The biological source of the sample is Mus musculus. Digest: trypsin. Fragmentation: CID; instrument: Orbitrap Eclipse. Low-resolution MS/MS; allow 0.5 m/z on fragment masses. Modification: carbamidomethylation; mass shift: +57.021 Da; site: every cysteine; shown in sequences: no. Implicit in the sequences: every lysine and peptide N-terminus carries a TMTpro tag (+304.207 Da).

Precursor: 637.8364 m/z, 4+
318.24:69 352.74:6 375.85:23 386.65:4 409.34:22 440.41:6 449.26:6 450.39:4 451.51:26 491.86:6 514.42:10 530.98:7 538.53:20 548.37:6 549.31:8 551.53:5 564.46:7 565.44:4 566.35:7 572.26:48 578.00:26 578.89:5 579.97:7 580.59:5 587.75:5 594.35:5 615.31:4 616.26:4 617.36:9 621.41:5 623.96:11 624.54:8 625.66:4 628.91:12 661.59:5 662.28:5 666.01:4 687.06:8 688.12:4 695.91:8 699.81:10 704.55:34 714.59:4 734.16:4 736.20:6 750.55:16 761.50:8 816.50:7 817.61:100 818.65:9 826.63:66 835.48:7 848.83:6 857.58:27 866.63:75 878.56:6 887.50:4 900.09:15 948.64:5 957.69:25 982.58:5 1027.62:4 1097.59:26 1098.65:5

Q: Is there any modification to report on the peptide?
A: None to report.

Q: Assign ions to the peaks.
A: {"817.61": "b(5)", "866.63": "y(12) 2+", "318.24": "y(3) 2+", "826.63": "b(12) 2+", "704.55": "b(4)", "857.58": "y(12)-H2O 2+", "451.51": "y(1)", "957.69": "b(14) 2+", "375.85": "y(4) 2+", "409.34": "b(5) 2+", "538.53": "y(2)", "750.55": "y(4)", "900.09": "b(13) 2+", "514.42": "b(7) 2+", "818.65": "b(5) isotope", "687.06": "y(9)-H2O 2+", "761.50": "y(10) 2+", "579.97": "b(8) 2+"}

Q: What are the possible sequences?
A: EVNGLPIMESNYFDPSK
Confidence: 99%
Other candidates: none found

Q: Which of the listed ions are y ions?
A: y1, y2, y3, y4, y10 and y12.

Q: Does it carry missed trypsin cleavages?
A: None were missed.

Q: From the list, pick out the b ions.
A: b4, b5, b7, b8, b12, b13 and b14.